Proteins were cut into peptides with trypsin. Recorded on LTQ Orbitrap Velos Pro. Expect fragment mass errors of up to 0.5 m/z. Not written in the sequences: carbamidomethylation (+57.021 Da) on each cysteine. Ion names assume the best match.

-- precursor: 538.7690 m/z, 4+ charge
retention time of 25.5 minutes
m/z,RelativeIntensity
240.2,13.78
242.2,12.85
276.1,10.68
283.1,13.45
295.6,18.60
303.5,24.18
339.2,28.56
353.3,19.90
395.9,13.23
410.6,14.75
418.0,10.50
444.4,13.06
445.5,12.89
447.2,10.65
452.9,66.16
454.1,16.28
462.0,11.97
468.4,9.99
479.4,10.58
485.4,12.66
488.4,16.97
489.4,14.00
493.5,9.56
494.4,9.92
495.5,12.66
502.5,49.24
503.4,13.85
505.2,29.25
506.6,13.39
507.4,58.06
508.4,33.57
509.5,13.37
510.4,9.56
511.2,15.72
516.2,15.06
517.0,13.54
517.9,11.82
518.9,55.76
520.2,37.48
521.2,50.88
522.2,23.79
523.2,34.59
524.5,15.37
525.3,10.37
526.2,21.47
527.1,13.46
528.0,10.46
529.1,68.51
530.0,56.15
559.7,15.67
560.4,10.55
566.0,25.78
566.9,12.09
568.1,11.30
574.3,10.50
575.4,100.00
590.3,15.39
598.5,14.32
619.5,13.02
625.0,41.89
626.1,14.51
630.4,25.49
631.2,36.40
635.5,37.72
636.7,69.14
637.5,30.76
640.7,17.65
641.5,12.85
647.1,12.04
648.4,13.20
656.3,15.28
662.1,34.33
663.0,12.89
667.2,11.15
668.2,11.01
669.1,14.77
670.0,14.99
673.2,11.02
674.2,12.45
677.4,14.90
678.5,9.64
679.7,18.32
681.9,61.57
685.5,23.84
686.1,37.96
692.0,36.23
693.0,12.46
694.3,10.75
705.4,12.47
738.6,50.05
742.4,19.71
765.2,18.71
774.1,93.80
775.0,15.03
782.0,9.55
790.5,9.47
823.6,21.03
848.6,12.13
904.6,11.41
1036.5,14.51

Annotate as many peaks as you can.
590.3: y5+, 705.4: y6+ +D, 1036.5: y9+ +TDD, 518.9: y9++, 575.4: y10++ +I, 625.0: y11++ +V, 681.9: y12++ +N, 738.6: y13++ +L, 774.1: y14++ +A, 823.6: y15++ +V, 662.1: y18+++ +NSH, 283.1: b3+ +PAN, 507.4: b5+ +SH, 677.4: b7+ +VA, 790.5: b8+ +L, 395.9: b8++, 904.6: b9+ +N, 452.9: b9++, 502.5: b10++ +V, 667.2: b13++ +ITD, 782.0: b15++ +DD

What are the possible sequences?
  PANSHVALNVITDDDGTERK (0.99)

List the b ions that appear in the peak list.
b3, b5, b7, b8, b9, b10, b13 and b15.